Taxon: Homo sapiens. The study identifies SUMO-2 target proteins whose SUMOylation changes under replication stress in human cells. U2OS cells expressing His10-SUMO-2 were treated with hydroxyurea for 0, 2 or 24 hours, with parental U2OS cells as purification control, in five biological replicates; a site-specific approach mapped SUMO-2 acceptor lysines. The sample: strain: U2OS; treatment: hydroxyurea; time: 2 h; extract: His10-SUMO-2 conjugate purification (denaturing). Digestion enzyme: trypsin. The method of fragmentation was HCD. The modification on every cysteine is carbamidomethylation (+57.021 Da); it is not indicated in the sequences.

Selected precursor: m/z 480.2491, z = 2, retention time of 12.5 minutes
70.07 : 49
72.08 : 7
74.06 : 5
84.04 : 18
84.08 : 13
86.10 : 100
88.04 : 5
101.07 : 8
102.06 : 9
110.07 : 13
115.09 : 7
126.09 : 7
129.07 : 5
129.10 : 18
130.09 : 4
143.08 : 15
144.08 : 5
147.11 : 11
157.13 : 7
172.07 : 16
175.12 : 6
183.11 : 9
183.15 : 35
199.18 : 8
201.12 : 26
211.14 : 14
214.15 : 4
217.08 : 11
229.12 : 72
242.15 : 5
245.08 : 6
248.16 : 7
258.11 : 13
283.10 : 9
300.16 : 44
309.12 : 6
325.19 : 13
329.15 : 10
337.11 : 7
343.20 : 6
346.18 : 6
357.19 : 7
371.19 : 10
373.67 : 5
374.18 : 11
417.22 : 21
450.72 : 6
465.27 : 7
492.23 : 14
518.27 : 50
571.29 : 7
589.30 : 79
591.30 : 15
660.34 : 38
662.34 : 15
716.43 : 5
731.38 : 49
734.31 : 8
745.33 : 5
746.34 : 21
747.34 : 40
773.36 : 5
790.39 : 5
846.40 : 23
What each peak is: 74.06 is Imm-T, 86.10 is Imm-L/I, 88.04 is Imm-D, 115.09 is internal AA-28, 143.08 is internal AA, 144.08 is internal NG-28, 172.07 is internal NG, 175.12 is y1, 201.12 is a2, 229.12 is b2, 258.11 is internal DAA, 300.16 is b3, 329.15 is internal DAAA, 343.20 is a4, 346.18 is y3, 357.19 is y8-18^2, 371.19 is b4, 417.22 is y4, 518.27 is y5, 571.29 is y6-18, 589.30 is y6, 660.34 is y7, 731.38 is y8, 846.40 is y9
Peptide call: LDAAATANGR [99%]
Formula: C38H66N14O15
Theoretical neutral mass: 958.4832 Da
Error: +0.5 ppm
Bond coverage: 8 of 9
Measured neutral mass: 958.484 Da